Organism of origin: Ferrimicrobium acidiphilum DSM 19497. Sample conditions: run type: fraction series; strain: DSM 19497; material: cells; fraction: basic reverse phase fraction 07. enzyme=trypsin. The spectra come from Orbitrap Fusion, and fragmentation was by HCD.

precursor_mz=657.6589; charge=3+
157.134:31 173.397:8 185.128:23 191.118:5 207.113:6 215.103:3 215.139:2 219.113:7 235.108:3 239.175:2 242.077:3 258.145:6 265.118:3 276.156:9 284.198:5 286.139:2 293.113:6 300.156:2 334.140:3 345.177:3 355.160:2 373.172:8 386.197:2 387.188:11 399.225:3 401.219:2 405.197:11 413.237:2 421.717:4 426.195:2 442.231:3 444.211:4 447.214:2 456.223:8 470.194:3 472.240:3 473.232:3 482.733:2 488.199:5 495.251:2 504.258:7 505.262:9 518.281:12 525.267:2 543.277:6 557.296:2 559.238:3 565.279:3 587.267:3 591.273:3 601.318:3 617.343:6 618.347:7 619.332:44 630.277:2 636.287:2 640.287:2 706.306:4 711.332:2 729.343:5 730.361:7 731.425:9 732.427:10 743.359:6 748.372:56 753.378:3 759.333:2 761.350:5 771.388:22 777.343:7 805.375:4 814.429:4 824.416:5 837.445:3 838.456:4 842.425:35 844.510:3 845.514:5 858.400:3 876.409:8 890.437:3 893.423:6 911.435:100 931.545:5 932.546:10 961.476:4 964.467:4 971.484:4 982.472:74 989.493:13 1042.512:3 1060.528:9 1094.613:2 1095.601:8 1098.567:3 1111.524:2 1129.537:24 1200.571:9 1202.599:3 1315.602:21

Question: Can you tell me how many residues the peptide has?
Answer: 18 residues in total.

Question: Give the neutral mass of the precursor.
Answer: 1969.955 Da, which is the difference m/z − 1.00728 multiplied by 3.

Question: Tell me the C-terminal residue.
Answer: Residue: lysine (K).

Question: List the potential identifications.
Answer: ALVDSGIDAFAYETLEEK (prob. 0.99)

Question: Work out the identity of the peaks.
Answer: 276.156 -> y(2)+; 405.197 -> y(3)+; 518.281 -> y(4)+; 619.332 -> y(5)+; 748.372 -> y(6)+; 911.435 -> y(7)+; 456.223 -> y(7)++; 982.472 -> y(8)+; 1129.537 -> y(9)+; 565.279 -> y(9)++; 1200.571 -> y(10)+; 1315.602 -> y(11)+; 743.359 -> y(13)++; 185.128 -> b(2)+; 284.198 -> b(3)+; 399.225 -> b(4)+; 543.277 -> b(6)+; 771.388 -> b(8)+; 842.425 -> b(9)+; 989.493 -> b(10)+; 1060.528 -> b(11)+; 258.145 -> y(2)-H2O+; 387.188 -> y(3)-H2O+; 601.318 -> y(5)-H2O+; 730.361 -> y(6)-H2O+; 893.423 -> y(7)-H2O+; 447.214 -> y(7)-H2O++; 964.467 -> y(8)-H2O+; 482.733 -> y(8)-H2O++; 1111.524 -> y(9)-H2O+; 525.267 -> b(6)-H2O+; 753.378 -> b(8)-H2O+; 824.416 -> b(9)-H2O+; 971.484 -> b(10)-H2O+; 1042.512 -> b(11)-H2O+; 157.134 -> a(2)+; 814.429 -> a(9)+; 191.118 -> int(AF-CO); 207.113 -> int(AY-CO); 215.103 -> int(VD); 215.139 -> int(TL); 219.113 -> int(AF); 235.108 -> int(AY); 265.118 -> int(YE-CO); 286.139 -> int(GID); 293.113 -> int(YE); 300.156 -> int(IDA); 334.140 -> int(DAF); 373.172 -> int(DSGI)

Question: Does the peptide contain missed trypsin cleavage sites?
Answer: None were missed.

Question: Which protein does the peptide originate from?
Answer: Alanine dehydrogenase 1 (ald, A0A0D8FYF4), residues 107 to 124.